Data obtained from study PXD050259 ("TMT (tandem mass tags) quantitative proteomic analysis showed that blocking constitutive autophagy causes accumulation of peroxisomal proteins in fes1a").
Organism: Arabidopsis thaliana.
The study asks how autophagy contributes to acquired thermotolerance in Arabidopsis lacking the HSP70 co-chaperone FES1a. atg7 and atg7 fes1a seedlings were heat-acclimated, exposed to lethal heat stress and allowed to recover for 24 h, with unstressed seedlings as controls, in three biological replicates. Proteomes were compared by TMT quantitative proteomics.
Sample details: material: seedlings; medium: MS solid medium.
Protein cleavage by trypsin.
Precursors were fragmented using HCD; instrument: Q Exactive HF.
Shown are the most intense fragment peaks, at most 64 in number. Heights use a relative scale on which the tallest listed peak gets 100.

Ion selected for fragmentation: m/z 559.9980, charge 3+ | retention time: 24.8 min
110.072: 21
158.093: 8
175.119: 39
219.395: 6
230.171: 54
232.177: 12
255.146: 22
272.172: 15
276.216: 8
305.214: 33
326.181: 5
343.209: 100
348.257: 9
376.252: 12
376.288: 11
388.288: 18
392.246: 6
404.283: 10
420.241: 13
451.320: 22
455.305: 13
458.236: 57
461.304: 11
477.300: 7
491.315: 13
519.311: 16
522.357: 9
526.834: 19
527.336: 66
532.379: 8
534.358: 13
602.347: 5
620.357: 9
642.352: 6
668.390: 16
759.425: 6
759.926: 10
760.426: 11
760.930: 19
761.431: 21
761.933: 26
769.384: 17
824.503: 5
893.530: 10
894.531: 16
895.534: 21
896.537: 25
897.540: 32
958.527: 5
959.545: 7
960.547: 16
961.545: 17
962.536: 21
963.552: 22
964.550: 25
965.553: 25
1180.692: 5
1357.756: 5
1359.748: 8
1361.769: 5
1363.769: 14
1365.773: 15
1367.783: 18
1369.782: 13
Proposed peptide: (tmtpro)-ATK(tmtpro)PVDDAPR
Probability: 0.99
PTMs: a TMTpro tag on the N-terminus and a TMTpro tag on K3 | Molecular formula: C61[13C]14H126N16[15N]4O22 | Calculated mass: 1676.9707 Da | Precursor error: +0.9 ppm | Explained intensity: 31% | Cleavages seen: 7 of 9 | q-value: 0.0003 | Precursor neutral mass: 1676.972 Da
What each peak is: 175.119 -> y1, 272.172 -> y2, 343.209 -> y3, 458.236 -> y4, 769.384 -> y7, 376.252 -> b1, 477.300 -> b2, 455.305 -> b3++, 668.390 -> b7++, 158.093 -> y1-NH3, 255.146 -> y2-NH3, 326.181 -> y3-NH3, 348.257 -> a1, 305.214 -> intact tag